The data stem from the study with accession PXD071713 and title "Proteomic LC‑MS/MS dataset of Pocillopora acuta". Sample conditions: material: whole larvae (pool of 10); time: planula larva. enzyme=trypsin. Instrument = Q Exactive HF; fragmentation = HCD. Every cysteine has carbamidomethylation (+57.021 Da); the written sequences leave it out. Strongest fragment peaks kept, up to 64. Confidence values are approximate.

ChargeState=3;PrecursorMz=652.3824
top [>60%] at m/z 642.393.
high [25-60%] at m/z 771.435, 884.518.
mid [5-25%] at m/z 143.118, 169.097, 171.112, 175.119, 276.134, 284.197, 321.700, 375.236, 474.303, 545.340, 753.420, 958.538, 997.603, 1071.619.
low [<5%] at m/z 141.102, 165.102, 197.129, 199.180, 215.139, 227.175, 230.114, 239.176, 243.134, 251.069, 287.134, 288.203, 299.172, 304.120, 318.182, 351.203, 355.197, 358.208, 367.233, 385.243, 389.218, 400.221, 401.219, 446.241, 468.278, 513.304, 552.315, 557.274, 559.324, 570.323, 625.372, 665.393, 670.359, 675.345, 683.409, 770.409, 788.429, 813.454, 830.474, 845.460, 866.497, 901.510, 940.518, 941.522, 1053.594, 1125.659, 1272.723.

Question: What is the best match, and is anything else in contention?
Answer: GLITQGLFQLLEPAVSIR
Probability correct: 0.99

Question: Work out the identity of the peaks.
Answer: {"internal PA-CO": 141.102, "a2": 143.118, "internal PA": 169.097, "b2": 171.112, "y1": 175.119, "internal IT-H2O": 197.129, "internal LI-CO": 199.180, "internal IT": 215.139, "internal LI": 227.175, "internal TQ": 230.114, "internal LE": 243.134, "internal FQ": 276.134, "b3": 284.197, "internal TQG": 287.134, "y2": 288.203, "internal QGL": 299.172, "internal GLF": 318.182, "y6(2+)": 321.700, "internal PAVS": 355.197, "y3-NH3": 358.208, "b4-H2O": 367.233, "y3": 375.236, "b4": 385.243, "internal LFQ": 389.218, "internal ITQG": 400.221, "internal QGLF": 446.241, "internal PAVSI": 468.278, "y4": 474.303, "b5": 513.304, "y5": 545.340, "b6-H2O": 552.315, "b6": 570.323, "y6-NH3": 625.372, "y6": 642.393, "b7-H2O": 665.393, "b7": 683.409, "y7-H2O": 753.420, "y7": 771.435, "b8-NH3": 813.454, "b8": 830.474, "y8": 884.518, "b9-H2O": 940.518, "b9-H2O M+1": 941.522, "b9": 958.538, "y9": 997.603, "b10": 1071.619, "y10": 1125.659, "y11": 1272.723}

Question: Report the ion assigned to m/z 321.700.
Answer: m/z 321.700 = y6(2+); the last 6 residues (PAVSIR), charge 2+.

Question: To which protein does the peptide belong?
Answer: V-type proton ATPase subunit E (pdam_00002790, A0A3M6TTL5, Pocillopora damicornis), residues 147 to 164 (shared; other genes: 1).